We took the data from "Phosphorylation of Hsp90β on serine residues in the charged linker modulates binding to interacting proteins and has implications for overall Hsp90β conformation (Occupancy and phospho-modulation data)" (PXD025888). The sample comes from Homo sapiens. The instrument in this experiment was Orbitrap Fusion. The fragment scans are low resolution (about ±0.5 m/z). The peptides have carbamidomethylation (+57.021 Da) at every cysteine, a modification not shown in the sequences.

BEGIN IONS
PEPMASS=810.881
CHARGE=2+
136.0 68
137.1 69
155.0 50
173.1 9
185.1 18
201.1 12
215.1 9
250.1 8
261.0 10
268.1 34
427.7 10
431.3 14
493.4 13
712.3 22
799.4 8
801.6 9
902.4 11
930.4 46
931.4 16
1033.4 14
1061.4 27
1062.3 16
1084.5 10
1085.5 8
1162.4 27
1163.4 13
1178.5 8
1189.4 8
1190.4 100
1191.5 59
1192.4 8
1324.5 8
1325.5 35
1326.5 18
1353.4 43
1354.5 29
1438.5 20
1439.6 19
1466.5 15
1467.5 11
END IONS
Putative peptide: GMLR[Label:13C(6)15N(4)]EDSMMEYLK[Label:13C(6)15N(2)]
Certainty: 99%
Modifications: a heavy SILAC label on R4 and a heavy SILAC label on K13
Theoretical neutral mass: 1619.7476 Da
Intensity explained: 77%
Measured neutral mass: 1619.747 Da
Order taken from the database: G1-D6
Fragment assignments:
mz,ion
136.0,imm(Y)
137.1,y1-H2O
155.0,y1
250.1,y2-H2O
268.1,y2
431.3,y3
712.3,b6
799.4,b7
801.6,precursor-H2O++
930.4,b8
931.4,b8 iso1
1033.4,a9
1061.4,b9
1062.3,b9 iso1
1162.4,a10
1190.4,b10
1191.5,b10 iso1
1325.5,a11
1353.4,b11
1354.5,b11 iso1
1466.5,b12
1467.5,b12 iso1